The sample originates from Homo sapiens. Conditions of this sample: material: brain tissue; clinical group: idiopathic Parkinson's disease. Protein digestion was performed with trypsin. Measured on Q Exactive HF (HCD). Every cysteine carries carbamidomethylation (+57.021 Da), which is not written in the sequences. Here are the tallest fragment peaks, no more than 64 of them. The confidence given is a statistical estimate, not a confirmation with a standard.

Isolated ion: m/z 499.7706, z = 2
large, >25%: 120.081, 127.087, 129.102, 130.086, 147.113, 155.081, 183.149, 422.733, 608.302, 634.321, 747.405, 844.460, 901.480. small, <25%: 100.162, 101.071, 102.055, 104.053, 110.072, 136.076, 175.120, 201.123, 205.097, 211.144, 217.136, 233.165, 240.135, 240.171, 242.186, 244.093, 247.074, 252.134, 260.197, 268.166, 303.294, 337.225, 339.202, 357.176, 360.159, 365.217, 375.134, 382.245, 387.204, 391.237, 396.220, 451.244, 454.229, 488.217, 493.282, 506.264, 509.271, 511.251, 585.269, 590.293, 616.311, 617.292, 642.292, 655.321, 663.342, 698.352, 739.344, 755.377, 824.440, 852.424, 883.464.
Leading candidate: PGPLQDMLK
How sure: 0.99
Lower-ranked matches: none
Mods: none
Elemental formula: C44H75N11O13S
Monoisotopic mass: 997.5267 Da
Matched intensity: 84%
Bond coverage: 8 of 8
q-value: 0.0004
Source protein: Complexin-1 (CPLX1, O14810)
Species: Homo sapiens
Neutral mass: 997.527 Da
Cleavage: one end was not made by the enzyme
Order not fixed by the main ion series: none
Identified fragments: 901.480 [y8] | 155.081 [b2] | 147.113 [y1] | 422.733 [y7^2] | 844.460 [y7] | 127.087 [a2] | 129.102 [y1-18] | 130.086 [y1-17] | 634.321 [y5] | 747.405 [y6] | 608.302 [b6] | 183.149 [PL-28 internal] | 391.237 [y3] | 506.264 [y4] | 260.197 [y2] | 454.229 [PLQD internal] | 339.202 [PLQ internal] | 493.282 [b5] | 337.225 [a4] | 739.344 [b7] | 211.144 [PL internal] | 617.292 [y5-17] | 104.053 [immonium M] | 365.217 [b4] | 252.134 [b3] | 585.269 [PLQDM internal] | 375.134 [QDM internal] | 244.093 [QD internal] | 268.166 [GPL internal] | 488.217 [LQDM internal] | 451.244 [y8^2] | 698.352 [PLQDML internal] | 852.424 [b8] | 590.293 [b6-18] | 616.311 [y5-18] | 101.071 [immonium Q] | 357.176 [LQD internal] | 247.074 [DM internal] | 360.159 [DML internal] | 883.464 [y8-18] | 242.186 [y2-18]